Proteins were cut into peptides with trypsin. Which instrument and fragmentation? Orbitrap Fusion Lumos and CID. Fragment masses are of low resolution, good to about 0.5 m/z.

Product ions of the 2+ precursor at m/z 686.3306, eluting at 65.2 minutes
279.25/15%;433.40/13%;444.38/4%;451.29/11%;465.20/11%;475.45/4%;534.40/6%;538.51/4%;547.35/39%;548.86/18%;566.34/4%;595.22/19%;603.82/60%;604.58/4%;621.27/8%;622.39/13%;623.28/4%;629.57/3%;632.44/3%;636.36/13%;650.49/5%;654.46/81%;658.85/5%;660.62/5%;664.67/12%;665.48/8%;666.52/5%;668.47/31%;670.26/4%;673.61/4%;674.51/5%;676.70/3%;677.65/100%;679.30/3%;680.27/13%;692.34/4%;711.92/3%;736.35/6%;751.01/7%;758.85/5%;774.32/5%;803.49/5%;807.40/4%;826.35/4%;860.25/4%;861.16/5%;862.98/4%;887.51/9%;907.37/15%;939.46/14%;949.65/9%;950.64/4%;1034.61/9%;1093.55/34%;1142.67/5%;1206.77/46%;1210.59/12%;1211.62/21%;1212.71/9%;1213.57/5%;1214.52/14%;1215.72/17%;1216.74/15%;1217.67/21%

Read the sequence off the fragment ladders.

Precursor record: m/z 686.3306 | charge 2+ | neutral mass 1370.647 Da.

Reading the y ions from the C-terminus, with water plus a proton (19.018) as the start:
y2 279.25: +260.23 = a gap that fits E + M, or F + L/I, or L/I + M(+15.99), or P + Y (order open)
y3 465.20: +185.95 = W
y5 636.36: +171.16 = a gap that fits G + N (order open)
y 939.46: +303.10 = a gap that fits F + R, or M(+15.99) + R (order open)
Spacing between the final y ion and MH+: 432.19 = Q with the terminal +304.21

b series, N-terminal residue first, counted from a proton (1.007):
b1 433.40: +432.39 = Q with the terminal +304.21
b2 534.40: +101.00 = T
b3 621.27: +86.87 = S
b4 736.35: +115.08 = D
b6 907.37: +171.02 = a gap that fits G + N (order open)
b7 1093.55: +186.18 = W
b8 1206.77: +113.22 = L/I
Taking water and the last b ion from MH+ leaves 146.87 = a gap consistent with F, or M(+15.99)

What the steps support is [TMTpro]-QTSD(171.02 Da)WL(146.87 Da); they leave the rest open. L = Leu or Ile.

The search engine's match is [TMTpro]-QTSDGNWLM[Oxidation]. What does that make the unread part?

GN accounts for the 171.02 gap (calc. 171.064).
M[Oxidation] accounts for the 146.87 gap (calc. 147.035).
Peptide mass: 1370.646 Da (calculated).

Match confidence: 99%
Peak identities:
mz,ion
279.25,y2
465.20,y3
636.36,y5
939.46,y8
433.40,b1
534.40,b2
621.27,b3
736.35,b4
907.37,b6
1093.55,b7
1206.77,b8
677.65,parent-H2O++